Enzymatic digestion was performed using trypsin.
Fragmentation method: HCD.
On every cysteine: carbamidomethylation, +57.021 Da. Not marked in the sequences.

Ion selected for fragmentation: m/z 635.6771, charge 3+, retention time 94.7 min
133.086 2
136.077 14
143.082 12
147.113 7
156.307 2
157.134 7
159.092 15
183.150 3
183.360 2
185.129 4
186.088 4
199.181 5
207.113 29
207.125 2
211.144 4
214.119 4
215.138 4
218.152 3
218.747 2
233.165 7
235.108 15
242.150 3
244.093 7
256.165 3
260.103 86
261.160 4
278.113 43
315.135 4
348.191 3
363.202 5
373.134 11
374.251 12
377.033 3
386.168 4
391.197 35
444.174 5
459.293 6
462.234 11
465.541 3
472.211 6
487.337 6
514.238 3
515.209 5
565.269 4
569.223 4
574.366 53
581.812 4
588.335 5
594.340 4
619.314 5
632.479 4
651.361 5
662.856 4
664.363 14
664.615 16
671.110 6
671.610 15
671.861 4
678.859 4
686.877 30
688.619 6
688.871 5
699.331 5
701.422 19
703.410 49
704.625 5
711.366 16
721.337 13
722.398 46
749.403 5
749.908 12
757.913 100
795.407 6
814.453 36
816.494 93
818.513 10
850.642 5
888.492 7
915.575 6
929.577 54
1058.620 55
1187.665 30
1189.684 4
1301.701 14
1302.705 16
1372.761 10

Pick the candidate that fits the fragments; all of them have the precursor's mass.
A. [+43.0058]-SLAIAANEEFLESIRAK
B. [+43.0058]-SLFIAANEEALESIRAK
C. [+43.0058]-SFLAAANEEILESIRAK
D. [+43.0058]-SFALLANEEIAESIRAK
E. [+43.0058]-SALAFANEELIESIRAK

C - [+43.0058]-SFLAAANEEILESIRAK.

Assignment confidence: 0.99
Fragment annotation: 757.91 = y14(2+), 816.49 = y7, 260.10 = b2-H2O, 1058.62 = y9, 929.58 = y8, 574.37 = y5, 703.41 = y6, 722.40 = y13(2+), 278.11 = b2, 814.45 = y15(2+), 391.20 = b3, 1187.67 = y10, 686.88 = y12(2+), 1302.71 = y11 iso1, 1301.70 = y11, 374.25 = y3, 143.08 = int(AA), 462.23 = b4, 373.13 = int(NEE), 1372.76 = y12, 157.13 = int(LA-CO), 233.17 = int(FL-CO), 244.09 = int(NE), 147.11 = y1, 487.34 = y4, 749.40 = y14-NH3(2+), 363.20 = a3, 651.36 = y11(2+), 444.17 = int(ANEE), 594.34 = y10(2+), 185.13 = int(LA), 214.12 = int(AAA), 386.17 = int(AANE), 261.16 = int(FL), 186.09 = int(AN), 256.17 = int(LAA), 218.15 = y2